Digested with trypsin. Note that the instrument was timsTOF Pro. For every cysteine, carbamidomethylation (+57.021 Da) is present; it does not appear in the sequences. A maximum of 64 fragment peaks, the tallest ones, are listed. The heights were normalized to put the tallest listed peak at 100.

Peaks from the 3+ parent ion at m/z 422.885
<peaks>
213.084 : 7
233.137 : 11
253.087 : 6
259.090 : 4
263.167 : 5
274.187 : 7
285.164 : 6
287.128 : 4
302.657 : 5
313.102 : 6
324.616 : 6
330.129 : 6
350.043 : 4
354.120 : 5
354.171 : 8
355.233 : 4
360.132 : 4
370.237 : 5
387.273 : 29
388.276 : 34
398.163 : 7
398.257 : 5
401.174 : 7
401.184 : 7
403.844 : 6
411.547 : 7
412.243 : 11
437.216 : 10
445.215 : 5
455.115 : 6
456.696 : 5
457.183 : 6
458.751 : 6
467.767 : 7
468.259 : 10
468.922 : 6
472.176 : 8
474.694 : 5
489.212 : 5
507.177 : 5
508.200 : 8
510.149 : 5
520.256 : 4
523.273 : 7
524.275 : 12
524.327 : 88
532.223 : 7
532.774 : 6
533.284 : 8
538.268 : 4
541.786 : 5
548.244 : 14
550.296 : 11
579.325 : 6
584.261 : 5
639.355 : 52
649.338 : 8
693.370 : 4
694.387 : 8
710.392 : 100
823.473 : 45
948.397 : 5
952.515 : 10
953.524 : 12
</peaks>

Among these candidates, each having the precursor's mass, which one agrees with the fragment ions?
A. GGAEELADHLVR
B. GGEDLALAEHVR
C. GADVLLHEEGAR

Answer: A

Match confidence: very strong, 99%
Fragment ions: 274.187 -> y2 | 387.273 -> y3 | 524.327 -> y4 | 639.355 -> y5 | 710.392 -> y6 | 823.473 -> y7 | 412.243 -> y7²⁺ | 952.515 -> y8 | 693.370 -> y6-NH3 | 467.767 -> y8-H2O²⁺ | 468.259 -> y8-NH3²⁺ | 532.774 -> y9-NH3²⁺ | 259.090 -> internal EE | 330.129 -> internal AEE | 437.216 -> internal LADH